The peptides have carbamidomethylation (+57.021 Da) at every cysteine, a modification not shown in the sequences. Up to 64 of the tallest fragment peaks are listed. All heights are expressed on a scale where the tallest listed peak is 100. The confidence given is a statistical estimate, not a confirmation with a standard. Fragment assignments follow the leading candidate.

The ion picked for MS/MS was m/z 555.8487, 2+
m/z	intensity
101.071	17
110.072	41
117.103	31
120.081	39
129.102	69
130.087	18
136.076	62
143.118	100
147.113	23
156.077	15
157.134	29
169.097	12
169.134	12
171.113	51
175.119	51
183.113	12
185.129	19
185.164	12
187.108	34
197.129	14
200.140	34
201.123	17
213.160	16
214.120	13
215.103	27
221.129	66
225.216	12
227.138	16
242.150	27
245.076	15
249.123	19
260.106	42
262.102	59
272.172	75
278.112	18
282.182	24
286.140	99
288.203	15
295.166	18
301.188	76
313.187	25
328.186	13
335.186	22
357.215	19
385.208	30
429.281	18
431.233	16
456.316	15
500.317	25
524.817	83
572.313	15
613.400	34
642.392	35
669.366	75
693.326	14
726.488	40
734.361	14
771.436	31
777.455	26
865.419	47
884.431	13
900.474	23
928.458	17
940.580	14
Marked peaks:
mz,ion
147.113,y1 +K
301.188,y3 +PG
429.281,y4 +K
500.317,y5 +A
613.400,y6 +L
726.488,y7 +I
940.580,y9 +DV
171.113,b2 +AV
286.140,b3 +D
385.208,b4 +V
129.102,y1-H2O
130.087,y1-NH3
187.108,y2-NH3
242.150,y5-NH3(2+)
143.118,a2
357.215,a4
328.186,internal DVI
Leading candidate: AVDVILAKPGK
Estimated confidence: 0.99
Calculated monoisotopic mass: 1109.6808 Da; Bond coverage: 8 of 10; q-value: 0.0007; Taxon: Chlamydomonas reinhardtii; Measured neutral mass: 1109.683 Da; Specificity: one end was not made by the enzyme; Order not shown by the fragments: A1-V2, P9-G10

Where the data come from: In terms of species, the sample is from Chlamydomonas reinhardtii. Cleaved with trypsin. The fragmentation method was HCD, and the measurements were made on Q Exactive HF.